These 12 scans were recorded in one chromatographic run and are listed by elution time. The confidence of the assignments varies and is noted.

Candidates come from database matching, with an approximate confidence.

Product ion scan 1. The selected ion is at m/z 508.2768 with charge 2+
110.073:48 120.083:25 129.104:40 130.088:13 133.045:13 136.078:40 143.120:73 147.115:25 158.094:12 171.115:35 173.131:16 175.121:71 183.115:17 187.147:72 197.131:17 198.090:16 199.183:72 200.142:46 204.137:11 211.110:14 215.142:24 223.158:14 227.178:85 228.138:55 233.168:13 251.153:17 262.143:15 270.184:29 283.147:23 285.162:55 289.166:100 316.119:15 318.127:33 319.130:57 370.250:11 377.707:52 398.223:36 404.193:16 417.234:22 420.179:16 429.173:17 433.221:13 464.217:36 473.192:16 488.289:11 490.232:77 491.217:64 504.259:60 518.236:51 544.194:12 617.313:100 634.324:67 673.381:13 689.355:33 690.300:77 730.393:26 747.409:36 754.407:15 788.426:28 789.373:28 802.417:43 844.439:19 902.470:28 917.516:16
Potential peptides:
1. ILVPSEDDK	65%
2. other	35%
Neutral mass: 1014.539 Da
Fragment ions:
b2 227.178
y6 690.300
a2 199.183
y1-H2O 129.104
y7 789.373
y1 147.115
b7 754.407
y2 262.143
y1-NH3 130.088

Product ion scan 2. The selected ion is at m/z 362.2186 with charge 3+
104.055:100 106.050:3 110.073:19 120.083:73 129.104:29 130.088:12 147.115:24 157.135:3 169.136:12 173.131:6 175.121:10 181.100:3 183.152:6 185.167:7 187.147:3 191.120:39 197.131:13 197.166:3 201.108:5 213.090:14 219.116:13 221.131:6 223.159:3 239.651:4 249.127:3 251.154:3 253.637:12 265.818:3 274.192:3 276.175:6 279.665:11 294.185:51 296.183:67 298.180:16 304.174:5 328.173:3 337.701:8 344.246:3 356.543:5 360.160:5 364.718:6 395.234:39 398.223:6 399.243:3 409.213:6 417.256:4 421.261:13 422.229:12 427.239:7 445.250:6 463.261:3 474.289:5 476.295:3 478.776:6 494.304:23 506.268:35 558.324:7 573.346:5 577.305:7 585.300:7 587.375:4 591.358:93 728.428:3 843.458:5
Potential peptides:
1. KLN(deam)GLHFVR	90%
Calculated monoisotopic mass: 1083.6189 Da; Explained intensity: 19%; Neutral mass: 1083.634 Da
Fragment ions:
F immonium 120.083
H immonium 110.073
y3 421.261
y7(2+) 422.229
y4(2+) 279.665
y1 175.121
y4 558.324
y6(2+) 364.718
y8(2+) 478.776
y7 843.458
parent-NH3(3+) 356.543
y2 274.192
y6 728.428

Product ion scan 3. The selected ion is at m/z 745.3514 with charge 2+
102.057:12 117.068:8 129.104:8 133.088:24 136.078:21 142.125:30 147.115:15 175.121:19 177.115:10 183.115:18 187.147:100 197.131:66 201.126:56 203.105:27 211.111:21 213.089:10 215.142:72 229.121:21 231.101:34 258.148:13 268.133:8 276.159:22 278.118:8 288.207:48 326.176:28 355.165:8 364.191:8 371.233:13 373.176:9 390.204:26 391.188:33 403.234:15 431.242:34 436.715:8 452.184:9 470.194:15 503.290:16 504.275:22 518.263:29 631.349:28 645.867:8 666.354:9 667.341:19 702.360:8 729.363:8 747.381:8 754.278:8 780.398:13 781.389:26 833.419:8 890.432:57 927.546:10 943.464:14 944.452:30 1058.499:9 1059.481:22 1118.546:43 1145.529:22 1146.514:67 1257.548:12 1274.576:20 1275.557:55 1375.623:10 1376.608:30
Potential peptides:
1. ITESDYNYIN(deam)EK	50%
2. ITESDYN(deam)YINEK	45%
Positional isomers that this scan does not fully resolve.
Neutral mass: 1488.688 Da
Fragment ions, taking the likeliest candidate:
a2 187.147
b2 215.142
y9 1146.514
b2-H2O 197.131
IN(deam)-CO internal 201.126
y10 1275.557
TE internal 231.101
y3 391.188
y11 1376.608
y7 944.452
b3-H2O 326.176
TE-CO internal 203.105
y6 781.389
y8 1059.481
y4 504.275
y2 276.159
Y immonium 136.078
IN(deam) internal 229.121
y5 667.341
y1 147.115
y2-H2O 258.148
E immonium 102.057
y10-H2O 1257.548
TE-H2O internal 213.089
y3-H2O 373.176
YN internal 278.118
y1-H2O 129.104

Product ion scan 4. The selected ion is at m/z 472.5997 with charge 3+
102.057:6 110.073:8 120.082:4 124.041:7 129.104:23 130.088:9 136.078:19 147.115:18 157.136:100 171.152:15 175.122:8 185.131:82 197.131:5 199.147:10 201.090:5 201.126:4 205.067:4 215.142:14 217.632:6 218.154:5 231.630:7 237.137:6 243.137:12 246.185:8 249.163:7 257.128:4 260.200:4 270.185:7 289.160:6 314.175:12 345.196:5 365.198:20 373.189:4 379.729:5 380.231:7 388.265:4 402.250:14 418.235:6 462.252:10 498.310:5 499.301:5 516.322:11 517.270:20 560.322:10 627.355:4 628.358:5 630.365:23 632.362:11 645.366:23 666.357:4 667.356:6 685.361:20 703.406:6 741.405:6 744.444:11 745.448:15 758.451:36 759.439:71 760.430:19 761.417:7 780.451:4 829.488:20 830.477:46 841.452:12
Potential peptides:
1. VHGAPLGVD(-h2o)GIEAAK	85%
2. other	15%
Calculated monoisotopic mass: 1414.7569 Da; Explained intensity: 19%; Neutral mass: 1414.777 Da
Fragment ions:
y1-H2O 129.104
y7 685.361
b4 365.198
y1 147.115
y9 841.452
b7 632.362
b5 462.252
y1-NH3 130.088
H immonium 110.073
b5(2+) 231.630
y4 418.235
b2 237.137
y7-H2O 667.356
E immonium 102.057
y2 218.154
y2-NH3 201.126

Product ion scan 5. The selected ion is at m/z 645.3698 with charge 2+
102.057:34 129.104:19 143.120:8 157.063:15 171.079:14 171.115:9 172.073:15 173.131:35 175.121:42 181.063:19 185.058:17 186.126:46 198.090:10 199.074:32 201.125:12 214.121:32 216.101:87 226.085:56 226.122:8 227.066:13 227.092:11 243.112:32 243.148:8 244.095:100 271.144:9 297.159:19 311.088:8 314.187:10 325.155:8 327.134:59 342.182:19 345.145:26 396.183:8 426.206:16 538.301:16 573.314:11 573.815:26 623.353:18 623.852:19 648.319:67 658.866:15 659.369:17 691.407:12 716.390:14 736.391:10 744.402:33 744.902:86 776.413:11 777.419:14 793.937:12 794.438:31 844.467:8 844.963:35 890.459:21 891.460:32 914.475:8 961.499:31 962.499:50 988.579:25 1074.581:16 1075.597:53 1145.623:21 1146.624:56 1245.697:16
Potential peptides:
1. NVSPSITLATSAK picked at isotope +1	55%
2. other	45%
Neutral mass: 1288.725 Da (M+1 peak)
Fragment ions:
a2 186.126
b2 214.121
y10 988.579
y1-H2O 129.104
y7 691.407
y2-NH3 201.125

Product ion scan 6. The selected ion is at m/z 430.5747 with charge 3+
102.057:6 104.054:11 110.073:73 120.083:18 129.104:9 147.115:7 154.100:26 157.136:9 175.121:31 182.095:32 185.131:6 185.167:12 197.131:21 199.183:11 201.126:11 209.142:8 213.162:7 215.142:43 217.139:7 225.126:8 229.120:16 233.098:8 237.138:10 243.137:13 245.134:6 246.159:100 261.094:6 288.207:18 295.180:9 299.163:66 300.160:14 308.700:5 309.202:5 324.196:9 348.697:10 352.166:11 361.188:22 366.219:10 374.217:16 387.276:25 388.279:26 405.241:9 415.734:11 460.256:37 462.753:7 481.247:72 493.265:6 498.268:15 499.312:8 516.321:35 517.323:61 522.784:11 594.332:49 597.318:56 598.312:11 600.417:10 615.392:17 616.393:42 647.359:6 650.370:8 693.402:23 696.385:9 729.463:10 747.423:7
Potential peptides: no confident match
Neutral mass: 1288.702 Da

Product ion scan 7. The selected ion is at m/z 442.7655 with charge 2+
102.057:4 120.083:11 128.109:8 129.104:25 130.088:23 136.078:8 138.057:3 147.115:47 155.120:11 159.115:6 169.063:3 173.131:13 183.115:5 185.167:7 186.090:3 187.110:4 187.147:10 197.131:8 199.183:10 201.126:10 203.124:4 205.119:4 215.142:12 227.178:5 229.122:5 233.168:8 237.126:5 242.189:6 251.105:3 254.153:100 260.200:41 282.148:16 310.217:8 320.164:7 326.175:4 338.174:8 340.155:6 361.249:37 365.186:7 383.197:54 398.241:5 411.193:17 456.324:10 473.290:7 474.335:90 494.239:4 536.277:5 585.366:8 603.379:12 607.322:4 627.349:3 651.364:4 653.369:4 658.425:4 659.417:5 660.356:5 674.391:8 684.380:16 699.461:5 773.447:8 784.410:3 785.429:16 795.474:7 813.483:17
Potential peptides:
1. AN(-nh3)LEITLK	65%
2. other	35%
Neutral mass: 883.516 Da
Fragment ions:
a3 254.153
y4 474.335
a4 383.197
y1 147.115
y2 260.200
y3 361.249
y1-H2O 129.104
y1-NH3 130.088
y7 813.483
b4 411.193
b3 282.148
IT internal 215.142
y5 603.379
IT-CO internal 187.147
y4-H2O 456.324
IT-H2O internal 197.131
y5-H2O 585.366
y7-H2O 795.474
N(-nh3)LE internal 340.155
y2-H2O 242.189
y7-H2O(2+) 398.241
b6-H2O 607.322
E immonium 102.057
b2 169.063

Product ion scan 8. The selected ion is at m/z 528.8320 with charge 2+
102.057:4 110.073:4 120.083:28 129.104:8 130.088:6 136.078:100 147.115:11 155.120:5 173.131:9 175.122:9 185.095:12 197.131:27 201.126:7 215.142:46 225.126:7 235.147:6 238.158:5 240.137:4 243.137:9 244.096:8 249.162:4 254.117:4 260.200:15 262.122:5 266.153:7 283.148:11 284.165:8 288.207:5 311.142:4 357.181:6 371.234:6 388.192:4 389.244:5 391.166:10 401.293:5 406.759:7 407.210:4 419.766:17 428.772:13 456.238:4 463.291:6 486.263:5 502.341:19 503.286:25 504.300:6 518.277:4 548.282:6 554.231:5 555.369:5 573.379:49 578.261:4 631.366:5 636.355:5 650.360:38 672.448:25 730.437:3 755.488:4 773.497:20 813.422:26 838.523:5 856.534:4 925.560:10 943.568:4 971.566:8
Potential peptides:
1. LST(-h2o)TVATILR	90%
Calculated monoisotopic mass: 1055.6339 Da; Explained intensity: 30%; Neutral mass: 1055.649 Da
Fragment ions:
y5 573.379
y6 672.448
y7 773.497
y4 502.341
y8-H2O(2+) 419.766
y8(2+) 428.772
y9-H2O 925.560
y1 175.122
a2 173.131
b3 284.165
b3-H2O 266.153
b2 201.126
y8-H2O 838.523
y2 288.207
y5-H2O 555.369
y3 401.293
y7-H2O 755.488
y9 943.568
y8 856.534

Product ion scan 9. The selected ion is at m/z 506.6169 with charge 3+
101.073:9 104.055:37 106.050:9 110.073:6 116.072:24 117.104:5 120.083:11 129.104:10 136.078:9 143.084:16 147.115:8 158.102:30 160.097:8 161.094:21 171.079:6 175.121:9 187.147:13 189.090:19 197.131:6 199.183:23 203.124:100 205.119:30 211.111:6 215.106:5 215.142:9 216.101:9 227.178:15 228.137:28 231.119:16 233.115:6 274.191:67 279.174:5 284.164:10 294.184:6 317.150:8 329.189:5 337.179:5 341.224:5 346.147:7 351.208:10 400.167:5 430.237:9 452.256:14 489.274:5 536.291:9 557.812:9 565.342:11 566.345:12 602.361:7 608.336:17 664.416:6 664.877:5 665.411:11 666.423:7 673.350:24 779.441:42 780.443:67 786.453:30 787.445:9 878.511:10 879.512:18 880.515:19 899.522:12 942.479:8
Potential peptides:
1. STITSQILHFDVR picked at isotope +1	99%
Calculated monoisotopic mass: 1515.8045 Da; Explained intensity: 26%; Neutral mass: 1516.829 Da (M+1 peak)
Fragment ions:
y2 274.191
y5 673.350
a2 161.094
b2 189.090
y10(2+) 608.336
y7 899.522
F immonium 120.083
b3-H2O 284.164
y9(2+) 557.812
Q immonium 101.073
y4 536.291
y1 175.121
ITSQ internal 430.237
TSQ internal 317.150
b2-H2O 171.079
H immonium 110.073
y11(2+) 664.877
HFD internal 400.167
y5(2+) 337.179

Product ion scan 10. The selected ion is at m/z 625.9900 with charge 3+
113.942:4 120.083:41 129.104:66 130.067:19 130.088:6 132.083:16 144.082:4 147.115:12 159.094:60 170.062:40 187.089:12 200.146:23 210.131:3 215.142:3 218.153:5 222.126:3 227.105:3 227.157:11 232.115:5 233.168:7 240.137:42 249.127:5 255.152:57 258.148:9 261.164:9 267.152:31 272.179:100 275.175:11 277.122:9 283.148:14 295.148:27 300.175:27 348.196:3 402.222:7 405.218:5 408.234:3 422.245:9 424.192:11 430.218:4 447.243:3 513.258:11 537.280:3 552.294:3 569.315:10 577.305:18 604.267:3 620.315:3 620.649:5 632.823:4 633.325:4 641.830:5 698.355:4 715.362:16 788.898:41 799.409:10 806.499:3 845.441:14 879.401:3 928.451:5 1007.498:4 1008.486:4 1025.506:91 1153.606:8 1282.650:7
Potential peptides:
1. WLFFEKPETEFFGAK	99%
Calculated monoisotopic mass: 1874.9243 Da; Explained intensity: 73%; Neutral mass: 1874.948 Da
Fragment ions:
a2 272.179
y9 1025.506
y1-H2O 129.104
W immonium 159.094
y13(2+) 788.898
F immonium 120.083
FF-CO internal 267.152
b2 300.175
FF internal 295.148
y10(2+) 577.305
y12(2+) 715.362
y14(2+) 845.441
y1 147.115
y3 275.175
FFE internal 424.192
y9(2+) 513.258
y5 569.315
y7 799.409
y4 422.245
y3-NH3 258.148
LF internal 261.164
FE internal 277.122
y10 1153.606
LF-CO internal 233.168
y11 1282.650
y1-NH3 130.088
parent-NH3(3+) M+1 620.649
y8 928.451
FE-CO internal 249.127
y4-NH3 405.218
y11(2+) 641.830
y2 218.153
y9-NH3 1008.486
y6 698.355
y9-H2O 1007.498
y11-H2O(2+) M+1 633.325
y11-H2O(2+) 632.823
parent-NH3(3+) 620.315
b3 447.243
PETEF internal 604.267
LFF internal 408.234
PE internal 227.105
y5-NH3 552.294
LFFE internal 537.280

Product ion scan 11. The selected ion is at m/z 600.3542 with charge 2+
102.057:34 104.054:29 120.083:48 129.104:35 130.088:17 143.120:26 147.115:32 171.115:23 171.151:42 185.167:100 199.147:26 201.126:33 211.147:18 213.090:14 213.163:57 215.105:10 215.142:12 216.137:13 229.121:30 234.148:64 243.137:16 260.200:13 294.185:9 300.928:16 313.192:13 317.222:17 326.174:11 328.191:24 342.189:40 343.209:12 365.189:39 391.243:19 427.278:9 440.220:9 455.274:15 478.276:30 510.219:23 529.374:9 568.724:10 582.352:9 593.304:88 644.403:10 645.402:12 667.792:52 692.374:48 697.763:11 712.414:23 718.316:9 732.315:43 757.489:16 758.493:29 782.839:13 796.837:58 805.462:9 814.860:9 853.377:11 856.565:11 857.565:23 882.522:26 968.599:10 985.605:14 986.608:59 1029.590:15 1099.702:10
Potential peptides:
1. VAFGIGTFLFK	90%
Calculated monoisotopic mass: 1198.6750 Da; Explained intensity: 16%; Neutral mass: 1198.694 Da
Fragment ions:
F immonium 120.083
y1-H2O 129.104
y1 147.115
y8 882.522
a2 143.120
b2 171.115
y6 712.414
y1-NH3 130.088
y9 1029.590
y2 294.185

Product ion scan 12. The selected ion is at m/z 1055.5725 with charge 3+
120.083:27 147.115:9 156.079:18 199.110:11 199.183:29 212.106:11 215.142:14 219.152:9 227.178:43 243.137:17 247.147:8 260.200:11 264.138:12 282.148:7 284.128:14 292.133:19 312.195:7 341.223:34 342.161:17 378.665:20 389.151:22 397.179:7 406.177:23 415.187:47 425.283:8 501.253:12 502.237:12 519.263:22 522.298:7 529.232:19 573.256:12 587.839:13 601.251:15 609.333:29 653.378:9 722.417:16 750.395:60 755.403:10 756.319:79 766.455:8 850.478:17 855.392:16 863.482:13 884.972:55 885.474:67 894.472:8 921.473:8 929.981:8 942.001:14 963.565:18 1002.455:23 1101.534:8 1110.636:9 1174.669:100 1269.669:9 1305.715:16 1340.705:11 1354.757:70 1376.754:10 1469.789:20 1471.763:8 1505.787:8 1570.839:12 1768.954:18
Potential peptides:
1. QYNLPADKIQLTC(cam)IEAMPTLLPMFVEK picked at isotope +1	90%
Calculated monoisotopic mass: 3162.6167 Da; Explained intensity: 34%; Neutral mass: 3163.696 Da (M+1 peak)
Fragment ions:
y10 1174.669
y6 750.395
F immonium 120.083
b3 406.177
b4 519.263
b3-NH3 389.151
b2 292.133
y11 1305.715
PAD internal 284.128
y7 863.482
y10(2+) 587.839
a2 264.138
b4-H2O 501.253
b4-NH3 502.237
y12 1376.754
y1 147.115
PTLLPM internal 653.378
y13 1505.787
b16(2+) 929.981
b16-NH3(2+) 921.473
PTLL internal 425.283
b15(2+) 894.472
PTL internal 312.195
y4 522.298

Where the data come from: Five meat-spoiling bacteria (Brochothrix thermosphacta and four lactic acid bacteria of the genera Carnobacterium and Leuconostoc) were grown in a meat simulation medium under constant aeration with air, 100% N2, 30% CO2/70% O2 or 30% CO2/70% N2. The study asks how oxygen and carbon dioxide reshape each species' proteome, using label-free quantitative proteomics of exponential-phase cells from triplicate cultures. Sample conditions: material: bacterial cells; medium: meat simulation medium; time: exponential growth phase. enzyme=trypsin. These are HCD spectra acquired on Q Exactive HF-X.